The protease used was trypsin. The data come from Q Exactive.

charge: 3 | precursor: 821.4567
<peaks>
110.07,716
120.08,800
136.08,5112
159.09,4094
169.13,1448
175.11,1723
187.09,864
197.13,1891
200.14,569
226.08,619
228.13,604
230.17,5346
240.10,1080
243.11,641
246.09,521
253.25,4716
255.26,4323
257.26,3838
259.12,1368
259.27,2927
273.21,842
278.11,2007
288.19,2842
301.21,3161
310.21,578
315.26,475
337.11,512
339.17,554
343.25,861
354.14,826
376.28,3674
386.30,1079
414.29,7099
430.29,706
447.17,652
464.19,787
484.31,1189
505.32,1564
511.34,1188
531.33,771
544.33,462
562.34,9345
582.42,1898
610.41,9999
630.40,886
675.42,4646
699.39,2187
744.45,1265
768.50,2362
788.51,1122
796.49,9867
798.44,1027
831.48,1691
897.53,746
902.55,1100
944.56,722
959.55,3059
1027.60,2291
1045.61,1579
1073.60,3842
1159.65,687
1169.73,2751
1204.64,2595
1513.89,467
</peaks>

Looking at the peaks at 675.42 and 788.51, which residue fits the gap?
Measured gap 113.09 versus residue mass 113.08: a match to leucine or isoleucine (L/I).

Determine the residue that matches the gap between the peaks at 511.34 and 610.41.
For a gap of 99.07, the match is valine (V), with residue mass 99.07.

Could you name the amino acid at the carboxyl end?
It is lysine (K).

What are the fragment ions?
376.28 y1 +K(+229.16) | 505.32 y2 +E | 562.34 y3 +G | 675.42 y4 +I | 788.51 y5 +L | 902.55 y6 +N | 1159.65 y8 +EQ | 301.21 b1 +(+229.16)-A | 414.29 b2 +L | 511.34 b3 +P | 610.41 b4 +V | 796.49 b5 +W | 959.55 b6 +Y | 1073.60 b7 +N | 1204.64 b8 +M | 544.33 y3-H2O | 273.21 a1 | 386.30 a2 | 582.42 a4 | 768.50 a5 | 1045.61 a7 | 169.13 internal-PV-CO | 197.13 internal-PV | 200.14 internal-NL-CO | 228.13 internal-NL | 243.11 internal-QN | 246.09 internal-NM | 278.11 internal-YN | 310.21 internal-LPV | 464.19 internal-WYN | 136.08 Imm-Y | 159.09 Imm-W | 230.17 tag ion

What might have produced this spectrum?
(+229.16)-ALPVWYNMVEQNLIGEK(+229.16) 0.99

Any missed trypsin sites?
Zero missed sites.

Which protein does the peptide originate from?
Aspartic proteinase (KIW84_030721, A0A9D4XQI1, Pisum sativum), residues 206 to 222; it is shared, with other genes numbering 1.

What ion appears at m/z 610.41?
The peak at m/z 610.41 belongs to b4, i.e. the first 4 residues (ALPV), charge 1+.